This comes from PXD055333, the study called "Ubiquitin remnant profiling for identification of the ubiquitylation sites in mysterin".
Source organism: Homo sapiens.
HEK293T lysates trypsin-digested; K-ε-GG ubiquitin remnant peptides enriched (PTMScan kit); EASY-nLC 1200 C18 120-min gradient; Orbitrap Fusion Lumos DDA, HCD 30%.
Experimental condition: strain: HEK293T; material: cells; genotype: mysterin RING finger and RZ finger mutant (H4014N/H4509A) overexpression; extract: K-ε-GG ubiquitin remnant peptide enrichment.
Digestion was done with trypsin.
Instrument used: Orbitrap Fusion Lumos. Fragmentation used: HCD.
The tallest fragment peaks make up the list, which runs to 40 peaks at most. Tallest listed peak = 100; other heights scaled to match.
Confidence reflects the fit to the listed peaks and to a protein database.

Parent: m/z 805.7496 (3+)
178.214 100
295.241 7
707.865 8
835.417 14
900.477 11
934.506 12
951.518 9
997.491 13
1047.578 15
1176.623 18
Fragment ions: 835.417: y7 | 934.506: y8 | 1047.578: y9 | 1176.623: y10 | 900.477: y15++ | 997.491: b10
Candidate: C(+57.02)PSVATPGQVK(+114.04)ELVEAELFAR - 0.90
Precursor error: +0.2 ppm
Share of listed intensity explained: 41%
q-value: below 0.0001
Source protein: E3 ubiquitin-protein ligase RNF14 (RNF14, Q9UBS8)
Organism: Homo sapiens
Precursor neutral mass: 2414.227 Da
Stretches of unproven order: C1-T6, P7-V10, E15-R21